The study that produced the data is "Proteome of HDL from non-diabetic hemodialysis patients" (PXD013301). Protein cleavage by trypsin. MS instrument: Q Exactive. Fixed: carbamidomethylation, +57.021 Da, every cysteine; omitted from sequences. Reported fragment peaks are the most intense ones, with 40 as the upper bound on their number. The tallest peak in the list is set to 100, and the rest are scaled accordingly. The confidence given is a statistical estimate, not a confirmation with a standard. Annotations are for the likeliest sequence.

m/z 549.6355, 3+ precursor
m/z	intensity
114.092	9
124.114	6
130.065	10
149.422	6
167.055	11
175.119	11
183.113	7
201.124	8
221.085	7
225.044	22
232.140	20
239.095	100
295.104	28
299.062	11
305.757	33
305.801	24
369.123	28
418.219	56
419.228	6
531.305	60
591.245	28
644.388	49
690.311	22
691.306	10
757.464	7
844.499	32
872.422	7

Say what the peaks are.
531.305 → y_4
418.219 → y_3
644.388 → y_5
844.499 → y_7
591.245 → b_6
690.311 → b_7
232.140 → y_2
175.119 → y_1
201.124 → int IS
872.422 → b_9-H2O
183.113 → int IS-H2O
757.464 → y_6

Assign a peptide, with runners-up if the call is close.
M[+15.9949]SDLGAVISLLLWGR
Reliability: very high